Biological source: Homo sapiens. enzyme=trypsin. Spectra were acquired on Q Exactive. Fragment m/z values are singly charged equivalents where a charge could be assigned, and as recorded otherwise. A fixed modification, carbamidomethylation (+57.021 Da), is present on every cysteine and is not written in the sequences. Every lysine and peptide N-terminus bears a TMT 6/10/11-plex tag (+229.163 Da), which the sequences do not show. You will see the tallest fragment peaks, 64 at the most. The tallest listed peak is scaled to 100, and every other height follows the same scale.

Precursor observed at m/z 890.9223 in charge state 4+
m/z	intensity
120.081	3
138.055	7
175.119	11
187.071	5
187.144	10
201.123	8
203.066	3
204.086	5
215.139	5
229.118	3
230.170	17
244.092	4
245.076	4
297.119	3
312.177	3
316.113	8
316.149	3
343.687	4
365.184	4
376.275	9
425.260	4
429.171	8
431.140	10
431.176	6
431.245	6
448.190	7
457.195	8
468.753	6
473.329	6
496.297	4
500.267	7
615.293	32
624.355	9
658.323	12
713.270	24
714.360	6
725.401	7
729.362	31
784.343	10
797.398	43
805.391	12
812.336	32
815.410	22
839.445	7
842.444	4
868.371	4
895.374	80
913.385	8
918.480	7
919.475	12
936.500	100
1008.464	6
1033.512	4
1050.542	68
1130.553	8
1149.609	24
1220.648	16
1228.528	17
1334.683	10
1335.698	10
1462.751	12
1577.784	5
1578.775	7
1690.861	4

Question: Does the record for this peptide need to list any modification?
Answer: Yes. To report: phosphorylation on S3.

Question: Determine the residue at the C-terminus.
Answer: Arginine (R)

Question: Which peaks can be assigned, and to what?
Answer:
m/z 175.119: y1
m/z 312.177: y2
m/z 425.260: y3
m/z 496.297: y4
m/z 624.355: y6
m/z 725.401: y7
m/z 839.445: y8
m/z 936.500: y9
m/z 468.753: y9++
m/z 1050.542: y10
m/z 1149.609: y11
m/z 1220.648: y12
m/z 1334.683: y13
m/z 1462.751: y14
m/z 1577.784: y15
m/z 1690.861: y16
m/z 431.245: b2
m/z 713.270: b4
m/z 812.336: b5
m/z 913.385: b6
m/z 1228.528: b9
m/z 918.480: y9-H2O
m/z 919.475: y9-NH3
m/z 1033.512: y10-NH3
m/z 500.267: b3-H3PO4
m/z 615.293: b4-H3PO4
m/z 714.360: b5-H3PO4
m/z 815.410: b6-H3PO4
m/z 895.374: b6-H2O
m/z 1008.464: b7-H2O
m/z 1130.553: b9-H3PO4
m/z 784.343: a5
m/z 187.071: int. DA
m/z 187.144: int. TI-CO
m/z 201.123: int. VT
m/z 203.066: int. SD
m/z 215.139: int. TI
m/z 229.118: int. DI
m/z 244.092: int. DQ
m/z 245.076: int. ED
m/z 316.113: int. DAE
m/z 316.149: int. DVT
m/z 429.171: int. DQNA
m/z 431.140: int. DAED
m/z 431.176: int. SDID
m/z 230.170: whole tag
m/z 1335.698: y13 iso1
m/z 1578.775: y15 iso1

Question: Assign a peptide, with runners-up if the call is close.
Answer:
#1 SNS(ph)DVTISDIDAEDVLDQNAVNPNTGAALHR: 95%

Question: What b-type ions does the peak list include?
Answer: b2, b4, b5, b6 and b9.

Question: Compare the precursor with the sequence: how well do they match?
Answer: The error is -0.8 ppm relative to the theoretical m/z of 890.9230.